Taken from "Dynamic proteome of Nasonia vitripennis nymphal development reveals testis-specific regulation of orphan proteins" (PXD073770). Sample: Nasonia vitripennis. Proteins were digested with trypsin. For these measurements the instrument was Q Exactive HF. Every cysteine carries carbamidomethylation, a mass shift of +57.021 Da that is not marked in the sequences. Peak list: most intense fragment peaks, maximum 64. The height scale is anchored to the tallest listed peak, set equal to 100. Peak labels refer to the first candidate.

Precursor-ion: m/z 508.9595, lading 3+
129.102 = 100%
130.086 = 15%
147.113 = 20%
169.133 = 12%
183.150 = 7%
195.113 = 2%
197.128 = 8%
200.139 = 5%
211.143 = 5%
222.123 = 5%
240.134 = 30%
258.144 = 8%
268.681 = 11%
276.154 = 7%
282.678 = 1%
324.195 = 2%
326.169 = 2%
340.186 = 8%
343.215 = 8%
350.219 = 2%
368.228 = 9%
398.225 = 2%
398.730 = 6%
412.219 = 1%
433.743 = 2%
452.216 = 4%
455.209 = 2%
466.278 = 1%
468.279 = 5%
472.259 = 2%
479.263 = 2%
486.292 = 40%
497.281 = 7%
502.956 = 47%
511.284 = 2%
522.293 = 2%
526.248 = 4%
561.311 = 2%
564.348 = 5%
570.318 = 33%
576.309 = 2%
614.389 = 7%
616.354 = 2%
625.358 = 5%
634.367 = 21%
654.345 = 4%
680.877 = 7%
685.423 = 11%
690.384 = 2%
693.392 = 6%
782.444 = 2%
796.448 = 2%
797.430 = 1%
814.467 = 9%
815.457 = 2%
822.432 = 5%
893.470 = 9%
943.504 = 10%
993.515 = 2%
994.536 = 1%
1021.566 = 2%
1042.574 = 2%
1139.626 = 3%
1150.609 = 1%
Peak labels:
ion	m/z
y(1) +K	147.113
y(2) +E	276.154
y(4) +PL	486.292
y(5) +K	614.389
y(6) +A	685.423
y(6)++	343.215
y(7) +E	814.467
y(8) +E	943.504
y(8)++	472.259
y(9) +V	1042.574
y(10) +P	1139.626
y(10)++	570.318
y(11)++ +K	634.367
b(2) +EK	258.144
b(11)++	625.358
y(1)-H2O	129.102
y(1)-NH3	130.086
y(4)-H2O	468.279
y(7)-H2O	796.448
y(7)-NH3	797.430
y(7)-H2O++	398.730
y(10)-H2O++	561.311
b(2)-H2O	240.134
b(3)-H2O	368.228
b(5)-H2O	564.348
b(5)-H2O++	282.678
b(6)-H2O	693.392
b(7)-H2O	822.432
b(7)-NH3++	412.219
b(8)-H2O	893.470
b(9)-H2O	1021.566
b(9)-H2O++	511.284
b(11)-H2O++	616.354
b(12)-H2O++	680.877
precursor-H2O+++	502.956
internal PV-CO	169.133
internal PL-CO	183.150
internal PV	197.128
internal AK	200.139
internal PL	211.143
internal PVE	326.169
internal PLE	340.186
internal PVEEA	526.248
internal PVEEAK	654.345
Interpretation: EKKPVEEAKPLEK, 99%
Modifications: none | Molecular formula: C68H117N17O22 | Precursor mass error: +0.5 ppm | Intensity explained: 90% | Bond coverage: 10 of 12 | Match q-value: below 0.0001 | From protein: Uncharacterized protein (A0A7M7IMA8) | Measured neutral mass: 1523.857 Da | Order not fixed by the main ion series: E1-K2, P10-L11